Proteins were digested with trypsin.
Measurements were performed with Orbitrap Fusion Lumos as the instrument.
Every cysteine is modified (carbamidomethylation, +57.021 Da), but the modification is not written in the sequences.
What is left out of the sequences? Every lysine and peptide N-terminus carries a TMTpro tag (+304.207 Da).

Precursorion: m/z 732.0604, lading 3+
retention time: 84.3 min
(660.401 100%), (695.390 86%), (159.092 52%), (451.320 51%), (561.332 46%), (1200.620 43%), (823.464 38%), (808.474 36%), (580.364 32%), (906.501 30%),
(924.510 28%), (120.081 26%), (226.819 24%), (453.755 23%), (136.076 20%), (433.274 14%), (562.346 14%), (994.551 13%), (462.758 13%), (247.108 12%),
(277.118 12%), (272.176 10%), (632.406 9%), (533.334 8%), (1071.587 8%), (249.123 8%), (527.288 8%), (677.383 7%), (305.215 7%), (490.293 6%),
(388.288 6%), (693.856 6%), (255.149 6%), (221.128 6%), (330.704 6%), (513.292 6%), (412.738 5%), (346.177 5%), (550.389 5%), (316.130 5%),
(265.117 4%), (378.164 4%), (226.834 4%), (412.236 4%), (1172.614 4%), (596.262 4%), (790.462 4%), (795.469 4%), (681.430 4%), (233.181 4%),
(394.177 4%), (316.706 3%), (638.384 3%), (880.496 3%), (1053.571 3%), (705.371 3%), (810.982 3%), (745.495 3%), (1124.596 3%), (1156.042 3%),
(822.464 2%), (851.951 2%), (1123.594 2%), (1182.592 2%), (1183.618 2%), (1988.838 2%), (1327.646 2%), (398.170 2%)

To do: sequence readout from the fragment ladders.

In neutral form, the 3+ precursor at m/z 732.0604 has a mass of 2193.159 Da.

y fragments, read from the C-terminus, starting with one water and one proton (19.018):
y1 451.320: +432.302 = K(+304.21)
y2 580.364: +129.044 = E
y3 695.390: +115.026 = D
y4 808.474: +113.084 = L/I
y5 994.551: +186.077 = W
y6 1123.594: +129.043 = E
Final y -> MH+: 1070.57 = an open gap

b series, reading in from the N-terminus, initial value a proton (1.007):
b1 433.274: +432.267 = Q with the terminal +304.21
b2 490.293: +57.019 = G
b3 561.332: +71.039 = A
b4 660.401: +99.069 = V
b5 823.464: +163.063 = Y
b6 924.510: +101.046 = T
b7 1071.587: +147.077 = F
b8 1200.620: +129.033 = E

Assigned peptide QGAVYTFEWIDEK, theoretical mass 2193.160 Da. Caveat: nothing in these steps tells L from I.

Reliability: very strong
Peak labels:
| m/z | ion |
|---|---|
| 120.081 | imm F |
| 136.076 | imm Y |
| 159.092 | imm W |
| 221.128 | int(TF-CO) |
| 247.108 | int(YT-H2O) |
| 249.123 | int(TF) |
| 265.117 | int(YT) |
| 277.118 | int(FE) |
| 305.215 | intact tag |
| 316.130 | int(EW) |
| 378.164 | int(TFE) |
| 433.274 | b1 |
| 451.320 | y1 |
| 490.293 | b2 |
| 533.334 | a3 |
| 561.332 | b3 |
| 580.364 | y2 |
| 632.406 | a4 |
| 660.401 | b4 |
| 677.383 | y3-H2O |
| 695.390 | y3 |
| 790.462 | y4-H2O |
| 795.469 | a5 |
| 808.474 | y4 |
| 823.464 | b5 |
| 906.501 | b6-H2O |
| 924.510 | b6 |
| 994.551 | y5 |
| 1053.571 | b7-H2O |
| 1071.587 | b7 |
| 1123.594 | y6 |
| 1124.596 | y6 M+1 |
| 1200.620 | b8 |